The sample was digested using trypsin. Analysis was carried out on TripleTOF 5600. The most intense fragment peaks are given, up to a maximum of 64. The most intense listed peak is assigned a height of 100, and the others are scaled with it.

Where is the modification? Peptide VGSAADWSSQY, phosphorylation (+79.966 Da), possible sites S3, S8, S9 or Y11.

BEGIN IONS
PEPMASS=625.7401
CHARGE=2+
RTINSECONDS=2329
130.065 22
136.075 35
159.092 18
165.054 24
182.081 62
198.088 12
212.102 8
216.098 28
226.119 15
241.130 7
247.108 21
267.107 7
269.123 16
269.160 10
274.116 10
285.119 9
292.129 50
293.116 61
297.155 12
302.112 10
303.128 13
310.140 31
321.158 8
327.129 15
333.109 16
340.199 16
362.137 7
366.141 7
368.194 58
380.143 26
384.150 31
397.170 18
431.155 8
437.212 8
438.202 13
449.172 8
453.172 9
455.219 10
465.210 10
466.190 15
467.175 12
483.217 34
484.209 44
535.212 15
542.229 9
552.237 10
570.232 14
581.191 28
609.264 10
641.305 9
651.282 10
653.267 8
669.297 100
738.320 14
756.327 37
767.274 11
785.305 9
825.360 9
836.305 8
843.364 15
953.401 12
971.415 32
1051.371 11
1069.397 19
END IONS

S3 is the site: VGS[Phospho]AADWSSQY. When tested against y4 at 484.209, b6 at 581.191 and b7 at 767.274, the placement at S3 holds and the placement at S8 does not. It is S3, and not S9, that fits y3 at 397.170, y4 at 484.209 and b6 at 581.191. The signal assigned to y1 at 182.081, y2 at 310.140 and y4 at 484.209 is compatible with S3 and not with Y11.

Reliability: confident, 99%
Peak annotations: 182.081 (y1) | 310.140 (y2) | 397.170 (y3) | 484.209 (y4) | 785.305 (y6) | 581.191 (b6) | 767.274 (b7) | 1069.397 (b10) | 292.129 (y2-H2O) | 293.116 (y2-NH3) | 380.143 (y3-NH3) | 466.190 (y4-H2O) | 467.175 (y4-NH3) | 226.119 (b3-H3PO4) | 297.155 (b4-H3PO4) | 368.194 (b5-H3PO4) | 483.217 (b6-H3PO4) | 669.297 (b7-H3PO4) | 756.327 (b8-H3PO4) | 836.305 (b8-H2O) | 843.364 (b9-H3PO4) | 971.415 (b10-H3PO4) | 1051.371 (b10-H2O) | 198.088 (internal SQ-H2O) | 216.098 (internal SQ) | 274.116 (internal WS) | 285.119 (internal SSQ-H2O) | 302.112 (internal DW) | 303.128 (internal SSQ) | 136.075 (imm. Y) | 159.092 (imm. W)